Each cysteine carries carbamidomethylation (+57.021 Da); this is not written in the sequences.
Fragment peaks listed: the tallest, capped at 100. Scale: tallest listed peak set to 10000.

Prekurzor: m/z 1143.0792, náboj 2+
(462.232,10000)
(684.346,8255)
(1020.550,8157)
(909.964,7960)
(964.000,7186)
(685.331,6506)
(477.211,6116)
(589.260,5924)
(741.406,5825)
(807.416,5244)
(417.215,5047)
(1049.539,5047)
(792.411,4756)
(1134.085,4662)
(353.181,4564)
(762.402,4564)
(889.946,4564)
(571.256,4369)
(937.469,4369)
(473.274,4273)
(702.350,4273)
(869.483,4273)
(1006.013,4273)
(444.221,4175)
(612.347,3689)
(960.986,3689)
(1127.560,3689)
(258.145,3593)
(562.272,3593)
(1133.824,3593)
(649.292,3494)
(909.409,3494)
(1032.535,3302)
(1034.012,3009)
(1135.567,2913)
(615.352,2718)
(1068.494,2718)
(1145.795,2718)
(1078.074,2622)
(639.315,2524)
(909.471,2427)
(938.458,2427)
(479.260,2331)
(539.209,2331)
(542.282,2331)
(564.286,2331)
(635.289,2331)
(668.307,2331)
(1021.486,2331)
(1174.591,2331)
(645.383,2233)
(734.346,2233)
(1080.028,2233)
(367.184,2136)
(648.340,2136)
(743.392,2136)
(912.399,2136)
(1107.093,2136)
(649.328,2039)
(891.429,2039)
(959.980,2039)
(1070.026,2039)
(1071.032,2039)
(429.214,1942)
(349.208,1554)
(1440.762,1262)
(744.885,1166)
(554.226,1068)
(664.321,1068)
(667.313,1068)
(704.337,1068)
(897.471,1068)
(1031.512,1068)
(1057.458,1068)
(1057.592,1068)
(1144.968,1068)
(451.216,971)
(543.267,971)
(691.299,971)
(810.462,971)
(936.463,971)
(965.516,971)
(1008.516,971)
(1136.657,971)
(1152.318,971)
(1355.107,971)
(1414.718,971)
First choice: MNIETIPHLEVFTAQVWEK
Est. probability: 0.99
Mods: none | Mass error: -5.4 ppm | Matched intensity: 33% | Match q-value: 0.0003 | Order not shown by the fragments: M1-N2, E4-T5, P7-H8, E10-V11, F12-V16, W17-E18
Peak assignments:
258.145  y2-H2O
444.221  y3-H2O
462.232  y3
479.260  internal HLEV
571.256  b5-H2O
589.260  b5
684.346  b6-H2O
685.331  b6-NH3
702.350  b6
792.411  y13++
936.463  b8
964.000  y16++
1008.516  y8
1020.550  y17++
1032.535  b9-NH3
1049.539  b9
1070.026  b18++
1134.085  prec-H2O++

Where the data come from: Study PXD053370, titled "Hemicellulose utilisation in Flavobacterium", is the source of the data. The sample comes from Flavobacterium sp. F52. Experimental condition: strain: DSM2064 (UW101); material: whole cells; medium: minimal A medium with xyloglucan. The peptides come from proteins digested with trypsin. The spectra were recorded on Orbitrap Fusion.